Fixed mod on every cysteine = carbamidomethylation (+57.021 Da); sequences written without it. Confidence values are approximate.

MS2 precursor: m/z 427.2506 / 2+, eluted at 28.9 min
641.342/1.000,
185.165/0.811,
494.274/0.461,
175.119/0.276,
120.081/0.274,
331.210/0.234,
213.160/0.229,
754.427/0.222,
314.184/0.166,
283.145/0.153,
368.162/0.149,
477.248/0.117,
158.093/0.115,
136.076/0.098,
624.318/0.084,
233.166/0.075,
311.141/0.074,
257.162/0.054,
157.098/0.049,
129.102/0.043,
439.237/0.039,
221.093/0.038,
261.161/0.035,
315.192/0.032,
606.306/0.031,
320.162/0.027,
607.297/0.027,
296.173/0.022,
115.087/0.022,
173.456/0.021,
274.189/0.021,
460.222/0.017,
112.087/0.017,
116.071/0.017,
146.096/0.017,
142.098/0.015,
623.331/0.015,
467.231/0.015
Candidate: VLFYGVR - very strong
Modified residues: none
Share of listed intensity explained: 95%
Cleavages seen: 6 of 6
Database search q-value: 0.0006
Source protein: 4-phosphoerythronate dehydrogenase (pdxB, D5RE86)
Organism: Fusobacterium nucleatum
Neutral mass: 852.487 Da
Order not fixed by the main ion series: none
Labelled peaks:
mz,ion
175.119,y1
274.189,y2
331.210,y3
494.274,y4
641.342,y5
754.427,y6
213.160,b2
158.093,y1-NH3
257.162,y2-NH3
314.184,y3-NH3
477.248,y4-NH3
624.318,y5-NH3
185.165,a2
129.102,internal GV-CO
157.098,internal GV
221.093,internal YG
233.166,internal LF-CO
261.161,internal LF
283.145,internal FY-CO
311.141,internal FY
320.162,internal YGV
368.162,internal FYG
467.231,internal FYGV
112.087,immonium R-NH3
120.081,immonium F
136.076,immonium Y

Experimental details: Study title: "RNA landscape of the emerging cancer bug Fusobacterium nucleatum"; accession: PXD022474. Material from Fusobacterium nucleatum subsp. nucleatum ATCC 23726 was analysed. Sample details: strain: ATCC 23726. The enzyme used for digestion was trypsin. Spectra were acquired by HCD fragmentation; the instrument was Orbitrap Fusion.